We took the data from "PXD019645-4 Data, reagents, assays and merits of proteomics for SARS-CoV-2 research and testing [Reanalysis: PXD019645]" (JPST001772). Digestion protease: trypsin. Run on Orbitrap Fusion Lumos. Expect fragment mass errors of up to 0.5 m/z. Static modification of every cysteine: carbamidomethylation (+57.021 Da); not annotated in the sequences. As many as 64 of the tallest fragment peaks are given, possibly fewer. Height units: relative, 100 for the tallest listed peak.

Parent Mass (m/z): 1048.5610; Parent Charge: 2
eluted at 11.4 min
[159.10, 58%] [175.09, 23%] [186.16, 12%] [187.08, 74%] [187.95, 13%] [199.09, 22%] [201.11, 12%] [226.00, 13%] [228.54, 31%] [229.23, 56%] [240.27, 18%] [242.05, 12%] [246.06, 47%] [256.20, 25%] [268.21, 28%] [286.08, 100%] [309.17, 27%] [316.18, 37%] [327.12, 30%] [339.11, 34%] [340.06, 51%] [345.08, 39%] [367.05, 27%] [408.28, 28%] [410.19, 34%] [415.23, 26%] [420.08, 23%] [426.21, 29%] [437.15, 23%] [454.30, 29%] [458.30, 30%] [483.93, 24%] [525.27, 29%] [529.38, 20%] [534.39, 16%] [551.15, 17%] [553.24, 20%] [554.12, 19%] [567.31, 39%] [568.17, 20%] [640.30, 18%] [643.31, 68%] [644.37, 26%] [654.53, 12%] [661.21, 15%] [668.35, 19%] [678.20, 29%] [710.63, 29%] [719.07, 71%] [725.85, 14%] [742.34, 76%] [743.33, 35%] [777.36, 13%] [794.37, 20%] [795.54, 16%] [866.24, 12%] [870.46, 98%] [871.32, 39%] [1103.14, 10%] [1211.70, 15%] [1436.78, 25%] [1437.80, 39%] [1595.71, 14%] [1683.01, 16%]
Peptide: SVVESSAPGANNLQVNALVAR
Probability correct: 0.99
PTMs: none; Molecular formula: C88H150N28O31; Mass error: +2.5 ppm; Matched intensity: 48%; Bonds covered: 13 of 20; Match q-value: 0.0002; Order not shown by the fragments: S1-V2, S5-A7, P8-A10, N11-L13
Labelled peaks:
[159.10, 58%][a2] [175.09, 23%][y1] [186.16, 12%][none] [187.08, 74%][b2] [187.95, 13%][none] [199.09, 22%][none] [201.11, 12%][none] [226.00, 13%][none] [228.54, 31%][none] [229.23, 56%][none] [240.27, 18%][none] [242.05, 12%][none] [246.06, 47%][y2] [256.20, 25%][none] [268.21, 28%][b3-H2O] [286.08, 100%][b3] [309.17, 27%][none] [316.18, 37%][none] [327.12, 30%][y3-H2O] [339.11, 34%][none] [340.06, 51%][none] [345.08, 39%][y3] [367.05, 27%][none] [408.28, 28%][none] [410.19, 34%][none] [415.23, 26%][b4] [420.08, 23%][none] [426.21, 29%][none] [437.15, 23%][none] [454.30, 29%][none] [458.30, 30%][y4] [483.93, 24%][none] [525.27, 29%][none] [529.38, 20%][y5] [534.39, 16%][none] [551.15, 17%][none] [553.24, 20%][none] [554.12, 19%][none] [567.31, 39%][none] [568.17, 20%][none] [640.30, 18%][none] [643.31, 68%][y6] [644.37, 26%][y6 isotope] [654.53, 12%][none] [661.21, 15%][none] [668.35, 19%][none] [678.20, 29%][none] [710.63, 29%][none] [719.07, 71%][y14++] [725.85, 14%][none] [742.34, 76%][y7] [743.33, 35%][y7 isotope] [777.36, 13%][none] [794.37, 20%][none] [795.54, 16%][none] [866.24, 12%][none] [870.46, 98%][y8] [871.32, 39%][y8 isotope] [1103.14, 10%][none] [1211.70, 15%][y11] [1436.78, 25%][y14] [1437.80, 39%][none] [1595.71, 14%][none] [1683.01, 16%][none]